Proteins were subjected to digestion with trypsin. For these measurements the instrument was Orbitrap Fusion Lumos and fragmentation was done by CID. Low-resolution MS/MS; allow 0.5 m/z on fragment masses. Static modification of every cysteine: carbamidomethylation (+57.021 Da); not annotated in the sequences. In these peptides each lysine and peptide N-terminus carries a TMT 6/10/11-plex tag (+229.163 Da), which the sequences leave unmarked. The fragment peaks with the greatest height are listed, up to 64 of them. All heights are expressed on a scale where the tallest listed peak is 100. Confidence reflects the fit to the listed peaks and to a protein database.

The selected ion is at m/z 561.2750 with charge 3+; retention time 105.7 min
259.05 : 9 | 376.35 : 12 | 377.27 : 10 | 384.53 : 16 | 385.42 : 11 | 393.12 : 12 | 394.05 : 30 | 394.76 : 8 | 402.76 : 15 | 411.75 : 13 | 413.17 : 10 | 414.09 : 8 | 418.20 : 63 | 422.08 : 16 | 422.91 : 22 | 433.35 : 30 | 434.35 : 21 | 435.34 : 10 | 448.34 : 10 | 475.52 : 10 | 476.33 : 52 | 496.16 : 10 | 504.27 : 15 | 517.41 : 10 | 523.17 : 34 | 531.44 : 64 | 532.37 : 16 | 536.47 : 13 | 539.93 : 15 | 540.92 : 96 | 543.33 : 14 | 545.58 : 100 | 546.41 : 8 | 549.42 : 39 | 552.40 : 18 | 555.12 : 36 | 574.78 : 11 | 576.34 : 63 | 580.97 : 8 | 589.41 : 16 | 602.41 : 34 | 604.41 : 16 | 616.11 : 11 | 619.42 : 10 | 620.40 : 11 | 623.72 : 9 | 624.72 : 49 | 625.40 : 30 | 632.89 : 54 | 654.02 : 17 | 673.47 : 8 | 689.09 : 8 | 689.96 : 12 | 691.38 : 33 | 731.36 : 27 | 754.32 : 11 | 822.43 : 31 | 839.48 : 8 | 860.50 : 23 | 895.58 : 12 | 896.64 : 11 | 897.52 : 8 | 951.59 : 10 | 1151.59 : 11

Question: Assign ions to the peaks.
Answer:
- 418.20: y3
- 476.33: b6^2
- 496.16: y8^2
- 531.44: y4
- 532.37: y4 iso1
- 539.93: y9^2
- 540.92: b7^2
- 576.34: a3 or b8^2
- 602.41: y5
- 604.41: b3
- 632.89: b9^2
- 673.47: b4-H2O
- 689.96: b10^2
- 691.38: b4
- 731.36: y6
- 754.32: b11^2
- 822.43: b5
- 860.50: y7
- 951.59: b6
- 1151.59: b8

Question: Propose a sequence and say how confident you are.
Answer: TLCSMEEAINER, 0.99